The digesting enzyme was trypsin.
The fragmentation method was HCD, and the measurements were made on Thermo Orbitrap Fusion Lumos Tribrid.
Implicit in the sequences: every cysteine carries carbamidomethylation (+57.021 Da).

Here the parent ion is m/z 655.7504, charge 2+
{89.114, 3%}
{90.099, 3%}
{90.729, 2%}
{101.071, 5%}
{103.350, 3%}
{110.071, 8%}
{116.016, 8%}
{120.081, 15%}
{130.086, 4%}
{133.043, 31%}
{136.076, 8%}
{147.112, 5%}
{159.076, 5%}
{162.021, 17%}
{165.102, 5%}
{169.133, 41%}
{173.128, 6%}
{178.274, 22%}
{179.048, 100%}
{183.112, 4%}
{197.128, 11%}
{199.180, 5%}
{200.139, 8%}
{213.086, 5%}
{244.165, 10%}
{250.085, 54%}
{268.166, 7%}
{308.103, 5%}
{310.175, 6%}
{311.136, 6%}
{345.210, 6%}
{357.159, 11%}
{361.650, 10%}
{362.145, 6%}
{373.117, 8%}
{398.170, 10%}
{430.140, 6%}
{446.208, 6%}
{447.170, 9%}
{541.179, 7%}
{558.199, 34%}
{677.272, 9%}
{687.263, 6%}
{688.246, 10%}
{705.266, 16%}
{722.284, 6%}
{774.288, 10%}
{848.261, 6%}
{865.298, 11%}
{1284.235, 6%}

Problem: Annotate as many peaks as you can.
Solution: 101.071 -> imm(Q), 120.081 -> imm(F), 133.043 -> a(1), 169.133 -> int PV-CO, 179.048 -> y(1), 197.128 -> int PV, 213.086 -> int PD, 250.085 -> y(2), 268.166 -> int PVA, 357.159 -> int CPV, 373.117 -> b(3), 398.170 -> int PDGQ, 430.140 -> b(4), 446.208 -> y(4), 558.199 -> b(5), 677.272 -> a(6), 687.263 -> b(6)-H2O, 688.246 -> b(6)-NH3, 705.266 -> b(6), 865.298 -> b(7)

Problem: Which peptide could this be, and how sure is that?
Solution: CPDGQFCPVAC
Chance of being right: 99%

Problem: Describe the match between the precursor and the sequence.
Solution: The m/z should be 655.7518 in theory, so the error is -2.1 ppm.

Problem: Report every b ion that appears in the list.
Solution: b3, b4, b5, b6 and b7.

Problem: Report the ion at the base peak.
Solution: The peak at m/z 179.048 is assigned to y(1), which represents the last residue (C), charge 1+.

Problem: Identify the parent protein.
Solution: Progranulin (GRN, P28799), residues 20 to 30.